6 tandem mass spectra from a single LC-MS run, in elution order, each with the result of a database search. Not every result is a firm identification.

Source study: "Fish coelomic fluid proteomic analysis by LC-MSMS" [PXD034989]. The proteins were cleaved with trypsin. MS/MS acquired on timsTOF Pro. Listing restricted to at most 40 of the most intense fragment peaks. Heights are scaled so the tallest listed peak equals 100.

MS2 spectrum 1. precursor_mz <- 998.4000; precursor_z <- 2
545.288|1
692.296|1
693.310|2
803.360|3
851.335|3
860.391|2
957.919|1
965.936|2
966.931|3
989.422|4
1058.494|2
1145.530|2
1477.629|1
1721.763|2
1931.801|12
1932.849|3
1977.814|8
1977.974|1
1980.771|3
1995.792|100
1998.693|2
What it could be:
1. C[Carbamidomethyl]DDGELQYGEHM[Oxidation]PIC[Carbamidomethyl]R - 0.60
Annotation: [(1995.79, "precursor"), (803.36, "y13(2+)"), (545.29, "y4")]

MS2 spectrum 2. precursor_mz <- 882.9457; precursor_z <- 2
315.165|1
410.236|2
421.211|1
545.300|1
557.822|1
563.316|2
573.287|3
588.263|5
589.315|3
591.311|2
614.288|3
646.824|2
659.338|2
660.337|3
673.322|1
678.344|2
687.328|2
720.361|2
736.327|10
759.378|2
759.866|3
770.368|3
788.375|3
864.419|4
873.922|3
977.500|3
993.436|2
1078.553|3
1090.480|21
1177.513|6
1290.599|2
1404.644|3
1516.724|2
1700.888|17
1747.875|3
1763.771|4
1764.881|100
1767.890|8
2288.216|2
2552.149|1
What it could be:
1. [Gln->pyro-Glu]-QLTFDVTLKPM[Oxidation]ETSR - 0.99
Backbone bonds with an ion: 7 of 14
Annotation: [(1764.88, "precursor"), (736.33, "y6"), (588.26, "b5"), (864.42, "y7"), (589.32, "y10(2+)"), (788.38, "b7"), (873.92, "precursor-H2O(2+)"), (1078.55, "y9"), (770.37, "b7-H2O"), (977.50, "y8"), (646.82, "y11(2+)"), (687.33, "b6"), (659.34, "a6"), (720.36, "y12(2+)")]

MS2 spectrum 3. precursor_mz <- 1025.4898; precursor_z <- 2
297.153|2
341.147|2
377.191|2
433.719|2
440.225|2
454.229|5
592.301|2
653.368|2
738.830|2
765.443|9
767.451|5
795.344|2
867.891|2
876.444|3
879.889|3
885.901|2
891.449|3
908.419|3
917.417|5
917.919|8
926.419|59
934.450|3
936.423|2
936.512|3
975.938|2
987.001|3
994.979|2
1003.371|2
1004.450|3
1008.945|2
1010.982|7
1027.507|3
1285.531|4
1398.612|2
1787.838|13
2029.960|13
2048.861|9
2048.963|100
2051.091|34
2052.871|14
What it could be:
1. VVPGADLIGNGFDAM[Oxidation]AEAMR - 0.85
2. VVPGADLIGNGFDAMAEAM[Oxidation]R - 0.05
Same sequence; the site is what is uncertain.
Backbone bonds with an ion: 7 of 19
Annotation (top candidate): [(926.42, "y18(2+)"), (1787.84, "y18-CH4SO"), (765.44, "b8"), (917.92, "y18-NH3(2+)"), (454.23, "int(PGADL)"), (917.42, "y18-H2O(2+)"), (1285.53, "y12"), (936.51, "b10"), (795.34, "y7"), (341.15, "int(PGAD)"), (1398.61, "y13"), (377.19, "y3"), (975.94, "y19(2+)")]

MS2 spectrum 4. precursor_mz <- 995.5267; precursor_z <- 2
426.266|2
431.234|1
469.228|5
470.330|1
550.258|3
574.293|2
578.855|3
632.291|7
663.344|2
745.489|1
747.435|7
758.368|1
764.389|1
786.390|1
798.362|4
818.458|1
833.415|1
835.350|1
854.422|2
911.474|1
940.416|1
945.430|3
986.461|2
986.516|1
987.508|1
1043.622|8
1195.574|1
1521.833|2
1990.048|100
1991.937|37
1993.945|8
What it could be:
1. NVLVQADDPISFMQLTAK - 0.60
Annotation: [(426.27, "b4"), (986.52, "precursor-H2O(2+)")]

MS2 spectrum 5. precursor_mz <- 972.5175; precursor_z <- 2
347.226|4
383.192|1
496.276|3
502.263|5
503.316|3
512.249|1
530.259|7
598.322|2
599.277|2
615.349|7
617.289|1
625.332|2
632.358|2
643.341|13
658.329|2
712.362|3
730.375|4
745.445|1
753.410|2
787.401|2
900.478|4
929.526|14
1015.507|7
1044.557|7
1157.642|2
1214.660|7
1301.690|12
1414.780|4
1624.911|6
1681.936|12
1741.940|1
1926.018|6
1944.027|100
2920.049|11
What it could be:
1. FDGPILSGLDPSLEGVSLK - 0.99
Backbone bonds with an ion: 12 of 18
Protein: C1q domain-containing protein (c1qb, A0A8K9V6Q7)
Annotation: [(1944.03, "precursor"), (929.53, "y9"), (643.34, "b6"), (1301.69, "y13"), (1681.94, "y17"), (530.26, "b5"), (1214.66, "y12"), (615.35, "a6"), (1044.56, "y10"), (1015.51, "b10"), (1624.91, "y16"), (502.26, "a5"), (900.48, "b9"), (730.38, "b7"), (347.23, "y3"), (1414.78, "y14"), (712.36, "b7-H2O"), (503.32, "y5"), (632.36, "y6"), (1157.64, "y11"), (625.33, "b6-H2O"), (787.40, "b8"), (383.19, "int(DGPI)"), (745.45, "y7"), (512.25, "b5-H2O")]

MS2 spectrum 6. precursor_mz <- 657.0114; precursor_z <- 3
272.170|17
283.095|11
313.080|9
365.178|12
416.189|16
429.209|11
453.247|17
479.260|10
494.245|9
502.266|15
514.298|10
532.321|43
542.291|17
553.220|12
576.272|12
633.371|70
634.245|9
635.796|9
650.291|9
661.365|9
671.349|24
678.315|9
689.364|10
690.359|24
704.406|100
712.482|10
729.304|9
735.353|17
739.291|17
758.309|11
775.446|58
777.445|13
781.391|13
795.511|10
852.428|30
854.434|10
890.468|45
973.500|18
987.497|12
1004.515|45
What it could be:
1. IGAAASAFYINDAATLFPR - 0.99
Backbone bonds with an ion: 10 of 18
Annotation: [(704.41, "y6"), (633.37, "y5"), (775.45, "y7"), (890.47, "y8"), (1004.52, "y9"), (532.32, "y4"), (852.43, "b9"), (671.35, "b8-H2O"), (453.25, "b6-H2O"), (542.29, "b7"), (272.17, "y2"), (987.50, "y9-NH3"), (514.30, "a7"), (689.36, "b8"), (661.37, "a8"), (494.25, "y9-NH3(2+)")]